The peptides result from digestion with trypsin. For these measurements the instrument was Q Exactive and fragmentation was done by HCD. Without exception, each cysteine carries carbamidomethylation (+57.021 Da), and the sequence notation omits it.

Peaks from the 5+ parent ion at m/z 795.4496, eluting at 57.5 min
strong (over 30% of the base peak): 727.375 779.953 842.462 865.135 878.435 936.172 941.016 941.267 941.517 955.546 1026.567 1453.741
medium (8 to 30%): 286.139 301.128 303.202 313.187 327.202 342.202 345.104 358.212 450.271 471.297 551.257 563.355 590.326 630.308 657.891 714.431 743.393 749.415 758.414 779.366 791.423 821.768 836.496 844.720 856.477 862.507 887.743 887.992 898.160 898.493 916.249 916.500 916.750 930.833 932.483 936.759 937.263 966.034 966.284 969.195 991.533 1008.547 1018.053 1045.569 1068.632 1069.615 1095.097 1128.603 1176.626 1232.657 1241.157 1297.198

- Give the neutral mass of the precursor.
  Neutral mass: 3972.212 Da; formula: (m/z − 1.00728) × 5.

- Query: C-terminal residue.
  Lysine (K).

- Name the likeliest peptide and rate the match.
  IVVDATKDLLVNVLQYHPFLIKPNNHELGEIFGVK (99%)

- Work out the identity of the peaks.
  y3 at 303.202, y4 at 450.271, y5 at 563.355, y7 at 749.415, y8 at 862.507, y10 at 1128.603, y13 at 1453.741, y13 2+ at 727.375, y14 2+ at 791.423, y18 2+ at 1026.567, y19 2+ at 1095.097, y20 2+ at 1176.626, y22 2+ at 1297.198, y22 3+ at 865.135, y23 3+ at 898.160, y24 3+ at 936.172, y25 3+ at 969.195, b8 at 842.462, b9 at 955.546, b10 at 1068.632, y18-NH3 2+ at 1018.053, internal VDA at 286.139, internal VNV at 313.187, internal LVN at 327.202, internal DLL at 342.202, internal PFL at 358.212, internal PFLI at 471.297, y23 3+ isotope at 898.493

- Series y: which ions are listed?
  y3, y4, y5, y7, y8, y10, y13, y14, y18, y19, y20, y22, y23, y24 and y25.

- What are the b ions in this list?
  b8, b9 and b10.